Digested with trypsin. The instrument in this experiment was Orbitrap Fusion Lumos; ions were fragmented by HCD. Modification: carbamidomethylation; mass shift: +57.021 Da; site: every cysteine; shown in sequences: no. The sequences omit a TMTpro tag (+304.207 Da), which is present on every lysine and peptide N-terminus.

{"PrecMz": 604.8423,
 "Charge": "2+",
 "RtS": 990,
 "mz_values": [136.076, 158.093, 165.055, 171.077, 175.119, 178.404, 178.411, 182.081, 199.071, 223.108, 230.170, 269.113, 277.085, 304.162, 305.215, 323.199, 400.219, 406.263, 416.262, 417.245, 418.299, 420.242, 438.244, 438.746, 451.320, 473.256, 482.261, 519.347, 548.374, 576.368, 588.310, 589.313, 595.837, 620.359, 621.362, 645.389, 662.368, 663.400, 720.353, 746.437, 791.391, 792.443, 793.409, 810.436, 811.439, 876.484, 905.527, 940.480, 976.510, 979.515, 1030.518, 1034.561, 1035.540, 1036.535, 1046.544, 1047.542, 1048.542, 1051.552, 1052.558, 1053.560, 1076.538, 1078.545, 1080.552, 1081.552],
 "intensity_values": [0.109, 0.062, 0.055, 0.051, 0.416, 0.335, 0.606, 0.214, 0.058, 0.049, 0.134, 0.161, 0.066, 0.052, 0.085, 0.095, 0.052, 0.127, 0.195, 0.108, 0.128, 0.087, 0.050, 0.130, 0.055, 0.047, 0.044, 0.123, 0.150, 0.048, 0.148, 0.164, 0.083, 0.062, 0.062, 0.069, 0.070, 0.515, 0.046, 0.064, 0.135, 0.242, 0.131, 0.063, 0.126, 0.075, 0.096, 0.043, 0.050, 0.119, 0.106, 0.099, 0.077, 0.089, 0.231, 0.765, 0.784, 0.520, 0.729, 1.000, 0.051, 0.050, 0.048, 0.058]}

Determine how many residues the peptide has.
The peptide is 8 residues long.

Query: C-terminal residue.
Arginine [R].

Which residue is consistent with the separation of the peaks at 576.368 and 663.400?
Gap 87.032: serine (S), residue mass 87.032.

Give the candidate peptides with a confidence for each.
1) LASSELER, 99%

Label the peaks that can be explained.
[(175.119, "y1"), (304.162, "y2"), (417.245, "y3"), (720.353, "y6"), (791.391, "y7"), (418.299, "b1"), (576.368, "b3"), (663.400, "b4"), (792.443, "b5"), (905.527, "b6"), (1034.561, "b7"), (158.093, "y1-NH3"), (400.219, "y3-NH3"), (645.389, "b4-H2O"), (548.374, "a3"), (595.837, "parent-H2O 2+"), (305.215, "cleaved tag")]

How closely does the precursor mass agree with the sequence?
The calculated m/z equals 604.8439; accordingly, the error equals -2.7 ppm.